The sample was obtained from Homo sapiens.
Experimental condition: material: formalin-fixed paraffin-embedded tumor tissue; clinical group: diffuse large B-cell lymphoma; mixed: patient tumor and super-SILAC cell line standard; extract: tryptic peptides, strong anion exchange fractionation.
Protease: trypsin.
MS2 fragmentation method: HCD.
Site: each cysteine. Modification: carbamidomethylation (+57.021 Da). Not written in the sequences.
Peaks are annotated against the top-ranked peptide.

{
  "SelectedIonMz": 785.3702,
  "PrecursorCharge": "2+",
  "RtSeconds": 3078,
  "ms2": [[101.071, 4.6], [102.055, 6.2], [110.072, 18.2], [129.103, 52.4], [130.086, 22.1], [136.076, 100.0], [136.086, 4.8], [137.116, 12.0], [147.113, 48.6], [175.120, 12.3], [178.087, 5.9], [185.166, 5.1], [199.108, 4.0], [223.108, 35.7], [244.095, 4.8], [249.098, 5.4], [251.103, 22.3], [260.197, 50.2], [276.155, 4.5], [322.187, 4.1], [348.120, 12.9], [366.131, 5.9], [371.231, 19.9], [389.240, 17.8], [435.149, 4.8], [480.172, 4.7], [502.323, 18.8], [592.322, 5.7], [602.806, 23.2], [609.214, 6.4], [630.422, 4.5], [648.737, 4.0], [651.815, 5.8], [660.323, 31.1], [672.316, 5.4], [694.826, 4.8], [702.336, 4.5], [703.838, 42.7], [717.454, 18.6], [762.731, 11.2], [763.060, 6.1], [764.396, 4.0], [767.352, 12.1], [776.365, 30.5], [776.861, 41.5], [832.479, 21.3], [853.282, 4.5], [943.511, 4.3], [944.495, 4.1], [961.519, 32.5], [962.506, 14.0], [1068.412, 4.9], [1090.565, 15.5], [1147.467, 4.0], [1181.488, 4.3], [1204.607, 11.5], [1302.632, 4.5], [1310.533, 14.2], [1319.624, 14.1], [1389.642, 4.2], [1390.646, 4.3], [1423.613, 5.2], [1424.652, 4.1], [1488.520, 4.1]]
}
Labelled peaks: 147.11 [y1], 260.20 [y2], 389.24 [y3], 502.32 [y4], 630.42 [y5], 717.45 [y6], 832.48 [y7], 961.52 [y8], 1090.57 [y9], 1204.61 [y10], 602.81 [y10(2+)], 1319.62 [y11], 660.32 [y11(2+)], 703.84 [y12(2+)], 251.10 [b2], 366.13 [b3], 480.17 [b4], 609.21 [b5], 853.28 [b7], 1068.41 [b9], 1181.49 [b10], 1310.53 [b11], 1423.61 [b12], 129.10 [y1-18], 130.09 [y1-17], 371.23 [y3-18], 943.51 [y8-18], 944.50 [y8-17], 651.82 [y11-17(2+)], 1389.64 [y12-17], 694.83 [y12-18(2+)], 348.12 [b3-18], 223.11 [a2], 776.37 [precursor-18(2+)], 776.86 [precursor-17(2+)], 244.10 [internal NE], 102.06 [Imm-E], 136.08 [Imm-Y], 1390.65 [y12-17+i]
Shortlist:
1) YSDNEEDSKIELK - 0.99
Monoisotopic mass: 1568.7206 Da
Precursor error: +3.3 ppm
Matched intensity: 82%
Backbone bonds with an ion: 12 of 12
Protein match: Lamina-associated polypeptide 2, isoforms beta/gamma (TMPO, P42167)
Location: 183-195